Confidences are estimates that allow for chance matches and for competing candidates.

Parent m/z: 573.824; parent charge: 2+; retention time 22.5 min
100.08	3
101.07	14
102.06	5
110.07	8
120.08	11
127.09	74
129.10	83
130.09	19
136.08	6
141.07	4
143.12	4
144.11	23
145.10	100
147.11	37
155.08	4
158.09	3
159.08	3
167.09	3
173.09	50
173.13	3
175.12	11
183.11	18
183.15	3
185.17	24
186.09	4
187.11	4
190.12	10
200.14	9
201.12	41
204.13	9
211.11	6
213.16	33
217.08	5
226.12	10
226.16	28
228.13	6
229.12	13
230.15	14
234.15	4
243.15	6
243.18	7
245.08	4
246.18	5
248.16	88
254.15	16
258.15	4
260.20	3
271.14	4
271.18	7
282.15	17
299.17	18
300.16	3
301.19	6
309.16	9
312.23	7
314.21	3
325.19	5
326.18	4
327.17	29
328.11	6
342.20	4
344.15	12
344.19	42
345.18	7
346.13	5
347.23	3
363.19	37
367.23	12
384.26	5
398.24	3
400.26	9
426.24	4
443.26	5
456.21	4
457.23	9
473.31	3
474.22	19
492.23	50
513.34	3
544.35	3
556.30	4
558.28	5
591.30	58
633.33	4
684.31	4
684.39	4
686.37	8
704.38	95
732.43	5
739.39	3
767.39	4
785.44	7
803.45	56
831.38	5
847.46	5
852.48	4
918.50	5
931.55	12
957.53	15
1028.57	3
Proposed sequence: (+43.01)-TAKVLVEDTK, 0.70 or TAK(+43.01)VLVEDTK, 0.30
From protein: Talin-1 (TLN1, Q9Y490)
Assignments (first sequence): E immonium 102.06, y(1)-H2O 129.10, y(1)-NH3 130.09, y(1) 147.11, y(2)-H2O 230.15, y(2) 248.16, internal VLV 312.23, b(3)-H2O 326.18, b(3)-NH3 327.17, internal EDT-H2O 328.11, internal LVE 342.20, internal VED 344.15, b(3) 344.19, y(3)-H2O 345.18, internal EDT 346.13, y(3) 363.19, b(4)-NH3 426.24, b(4) 443.26, internal LVED 457.23, y(4)-H2O 474.22, y(4) 492.23, y(5) 591.30, y(6)-H2O 686.37, y(6) 704.38, y(7)-H2O 785.44, y(7) 803.45, y(8) 931.55

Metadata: Biological source: Homo sapiens. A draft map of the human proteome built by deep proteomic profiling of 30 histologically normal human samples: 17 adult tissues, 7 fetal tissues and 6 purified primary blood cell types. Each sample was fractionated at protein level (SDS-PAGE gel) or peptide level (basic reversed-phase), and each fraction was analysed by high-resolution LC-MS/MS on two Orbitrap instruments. Recorded for this sample: clinical group: histologically normal; time: adult; material: platelets; extract: SDS-PAGE gel protein fractionation; method: gel fractionation, LTQ Orbitrap Velos; fraction: 35. For digestion, trypsin was used. Ion dissociation was performed by HCD.